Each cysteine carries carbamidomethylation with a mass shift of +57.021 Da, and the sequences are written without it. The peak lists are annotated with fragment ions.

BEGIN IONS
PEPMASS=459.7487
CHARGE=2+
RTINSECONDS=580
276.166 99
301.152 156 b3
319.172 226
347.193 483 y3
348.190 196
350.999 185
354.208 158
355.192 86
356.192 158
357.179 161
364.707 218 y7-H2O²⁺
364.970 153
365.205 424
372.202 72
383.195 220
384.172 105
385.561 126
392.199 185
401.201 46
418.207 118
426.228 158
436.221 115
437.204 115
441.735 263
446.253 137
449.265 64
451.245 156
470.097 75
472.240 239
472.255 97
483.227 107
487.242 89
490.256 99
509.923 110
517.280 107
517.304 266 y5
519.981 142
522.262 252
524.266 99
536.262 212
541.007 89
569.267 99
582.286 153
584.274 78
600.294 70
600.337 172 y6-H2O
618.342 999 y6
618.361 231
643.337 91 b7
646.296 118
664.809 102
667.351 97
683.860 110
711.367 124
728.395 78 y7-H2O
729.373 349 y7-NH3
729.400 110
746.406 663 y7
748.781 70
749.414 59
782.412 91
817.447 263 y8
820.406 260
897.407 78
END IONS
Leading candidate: TAQTGLAEK
Posterior probability: 99%
Also possible: none close
Mods: none; Elemental formula: C38H67N11O15; Error: +1.1 ppm; Intensity explained: 34%; Protein match: Phosphoribosyl-ATP pyrophosphatase (hisE, Q57AH2); Residues: 93-101; Organism: Brucella abortus; Order taken from the database: G5-L6, E8-K9

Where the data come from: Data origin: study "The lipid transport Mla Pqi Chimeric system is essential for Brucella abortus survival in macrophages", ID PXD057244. This one is from Brucella abortus. Conditions of this sample: material: cell lysate; extract: Strep-tag affinity pull-down of MpcA (MagStrep XT beads). The proteins underwent trypsin digestion. MS instrument: timsTOF Pro.